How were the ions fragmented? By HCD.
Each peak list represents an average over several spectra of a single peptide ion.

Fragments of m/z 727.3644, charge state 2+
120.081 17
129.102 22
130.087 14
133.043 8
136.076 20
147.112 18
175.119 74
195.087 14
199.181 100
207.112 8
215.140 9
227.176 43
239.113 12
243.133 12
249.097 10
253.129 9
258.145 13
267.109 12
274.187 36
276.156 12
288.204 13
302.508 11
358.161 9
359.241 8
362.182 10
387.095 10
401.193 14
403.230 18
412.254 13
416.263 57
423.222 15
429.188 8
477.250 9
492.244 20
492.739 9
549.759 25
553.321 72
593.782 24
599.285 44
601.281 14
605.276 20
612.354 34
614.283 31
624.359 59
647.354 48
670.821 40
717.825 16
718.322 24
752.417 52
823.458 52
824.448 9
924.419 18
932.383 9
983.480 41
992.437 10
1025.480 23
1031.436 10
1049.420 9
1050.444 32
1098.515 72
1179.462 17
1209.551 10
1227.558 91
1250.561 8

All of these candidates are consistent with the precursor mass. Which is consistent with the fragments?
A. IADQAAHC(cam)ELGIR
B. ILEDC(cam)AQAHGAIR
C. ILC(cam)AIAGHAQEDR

Final answer: B, ILEDC(cam)AQAHGAIR.

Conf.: 0.99
Peaks accounted for:
199.181	a(2)
1227.558	y(11)
175.119	y(1)
1098.515	y(10)
553.321	y(5)
624.359	y(6)
416.263	y(4)
752.417	y(7)
823.458	y(8)
227.176	b(2)
983.480	y(9)
670.821	y(12)^2+
614.283	y(11)^2+
549.759	y(10)^2+
492.244	y(9)^2+
605.276	y(11)-H2O^2+
195.087	internal-HG
288.204	y(2)
243.133	internal-LE
1209.551	y(11)-H2O
358.161	internal-LED
824.448	y(8) 13C
492.739	y(9)^2+ 13C
215.140	internal-LE-CO
359.241	y(3)
133.043	immonium C(cam)